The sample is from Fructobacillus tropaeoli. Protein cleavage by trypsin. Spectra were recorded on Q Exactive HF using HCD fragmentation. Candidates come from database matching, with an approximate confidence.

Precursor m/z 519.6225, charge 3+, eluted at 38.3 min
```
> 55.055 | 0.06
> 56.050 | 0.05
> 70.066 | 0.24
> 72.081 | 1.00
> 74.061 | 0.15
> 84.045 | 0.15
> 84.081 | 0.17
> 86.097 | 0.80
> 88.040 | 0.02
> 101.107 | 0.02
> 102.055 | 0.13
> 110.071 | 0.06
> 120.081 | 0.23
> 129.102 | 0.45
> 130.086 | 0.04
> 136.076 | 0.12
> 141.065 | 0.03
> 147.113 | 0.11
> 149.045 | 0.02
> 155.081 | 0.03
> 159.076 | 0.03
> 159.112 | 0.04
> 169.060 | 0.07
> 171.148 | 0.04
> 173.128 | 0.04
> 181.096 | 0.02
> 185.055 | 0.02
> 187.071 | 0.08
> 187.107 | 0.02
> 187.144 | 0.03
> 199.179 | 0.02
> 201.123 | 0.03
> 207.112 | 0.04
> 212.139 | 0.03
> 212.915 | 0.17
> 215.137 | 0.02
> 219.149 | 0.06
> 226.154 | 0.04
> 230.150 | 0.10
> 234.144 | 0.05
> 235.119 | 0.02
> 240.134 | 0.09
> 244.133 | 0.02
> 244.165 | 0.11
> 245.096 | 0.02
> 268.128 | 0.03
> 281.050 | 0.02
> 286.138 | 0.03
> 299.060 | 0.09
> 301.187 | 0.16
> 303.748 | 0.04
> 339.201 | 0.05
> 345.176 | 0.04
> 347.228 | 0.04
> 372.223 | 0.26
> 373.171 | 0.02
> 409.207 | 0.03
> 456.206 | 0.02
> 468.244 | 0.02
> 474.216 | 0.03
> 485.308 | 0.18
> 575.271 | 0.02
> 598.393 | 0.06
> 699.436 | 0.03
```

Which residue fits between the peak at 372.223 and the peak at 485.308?
gap=113.085; residue=leucine or isoleucine (L/I); residue mass=113.084

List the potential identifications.
EGVVTKDETLIAGPK 0.99

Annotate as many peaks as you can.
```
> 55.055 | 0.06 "n/a"
> 56.050 | 0.05 "n/a"
> 70.066 | 0.24 "immonium P"
> 72.081 | 1.00 "immonium V"
> 74.061 | 0.15 "y1^2"
> 84.045 | 0.15 "immonium E-H2O"
> 84.081 | 0.17 "immonium K-NH3"
> 86.097 | 0.80 "immonium L/I"
> 88.040 | 0.02 "immonium D"
> 101.107 | 0.02 "immonium K"
> 102.055 | 0.13 "a1"
> 110.071 | 0.06 "n/a"
> 120.081 | 0.23 "n/a"
> 129.102 | 0.45 "y1-H2O"
> 130.086 | 0.04 "y1-NH3"
> 136.076 | 0.12 "n/a"
> 141.065 | 0.03 "n/a"
> 147.113 | 0.11 "y1"
> 149.045 | 0.02 "n/a"
> 155.081 | 0.03 "int. GP"
> 159.076 | 0.03 "a2"
> 159.112 | 0.04 "n/a"
> 169.060 | 0.07 "b2-H2O"
> 171.148 | 0.04 "n/a"
> 173.128 | 0.04 "int. VT-CO"
> 181.096 | 0.02 "n/a"
> 185.055 | 0.02 "n/a"
> 187.071 | 0.08 "b2"
> 187.107 | 0.02 "n/a"
> 187.144 | 0.03 "int. TL-CO"
> 199.179 | 0.02 "n/a"
> 201.123 | 0.03 "int. VT"
> 207.112 | 0.04 "n/a"
> 212.139 | 0.03 "int. TK-H2O"
> 212.915 | 0.17 "n/a"
> 215.137 | 0.02 "int. TL"
> 219.149 | 0.06 "n/a"
> 226.154 | 0.04 "y2-H2O"
> 230.150 | 0.10 "int. TK"
> 234.144 | 0.05 "n/a"
> 235.119 | 0.02 "n/a"
> 240.134 | 0.09 "n/a"
> 244.133 | 0.02 "n/a"
> 244.165 | 0.11 "y2"
> 245.096 | 0.02 "n/a"
> 268.128 | 0.03 "b3-H2O"
> 281.050 | 0.02 "n/a"
> 286.138 | 0.03 "b3"
> 299.060 | 0.09 "n/a"
> 301.187 | 0.16 "y3"
> 303.748 | 0.04 "n/a"
> 339.201 | 0.05 "int. IAGP"
> 345.176 | 0.04 "int. TKD"
> 347.228 | 0.04 "n/a"
> 372.223 | 0.26 "y4"
> 373.171 | 0.02 "int. KDE"
> 409.207 | 0.03 "n/a"
> 456.206 | 0.02 "n/a"
> 468.244 | 0.02 "b5-H2O"
> 474.216 | 0.03 "int. TKDE"
> 485.308 | 0.18 "y5"
> 575.271 | 0.02 "n/a"
> 598.393 | 0.06 "y6"
> 699.436 | 0.03 "y7"
```

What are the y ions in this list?
y1, y2, y3, y4, y5, y6 and y7.

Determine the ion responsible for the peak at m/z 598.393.
m/z 598.393 is due to y6, that is, the last 6 residues (LIAGPK), charge 1+.

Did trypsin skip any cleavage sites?
Yes: after K6 (1 in all).